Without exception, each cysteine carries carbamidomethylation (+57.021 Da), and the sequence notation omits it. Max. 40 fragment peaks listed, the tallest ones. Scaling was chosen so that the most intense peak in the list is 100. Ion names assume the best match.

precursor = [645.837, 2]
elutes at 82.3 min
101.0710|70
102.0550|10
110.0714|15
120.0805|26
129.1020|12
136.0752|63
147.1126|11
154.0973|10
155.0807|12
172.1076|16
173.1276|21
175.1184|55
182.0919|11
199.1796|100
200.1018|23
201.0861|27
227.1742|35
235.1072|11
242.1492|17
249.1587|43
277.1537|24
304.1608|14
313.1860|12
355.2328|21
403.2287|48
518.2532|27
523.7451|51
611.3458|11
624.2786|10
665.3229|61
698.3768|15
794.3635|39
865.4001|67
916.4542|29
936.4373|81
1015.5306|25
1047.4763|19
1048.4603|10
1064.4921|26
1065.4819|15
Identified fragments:
101.07 → Q immonium
102.06 → E immonium
120.08 → F immonium
172.11 → int(QA-CO)
175.12 → y1
199.18 → a2
200.10 → int(QA)
201.09 → int(AE)
227.17 → b2
242.15 → int(LQ)
304.16 → y2
313.19 → int(LQA)
355.23 → b3
403.23 → y3
518.25 → y4
523.75 → y9-H2O++
665.32 → y5
794.36 → y6
865.40 → y7
936.44 → y8
1047.48 → y9-NH3
1064.49 → y9
What it could be:
#1 LLQAAEFDVER	very strong, 99%
Mods: none | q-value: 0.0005 | Precursor neutral mass: 1289.659 Da

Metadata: Digest: trypsin. Instrument and fragmentation method: Q Exactive, HCD.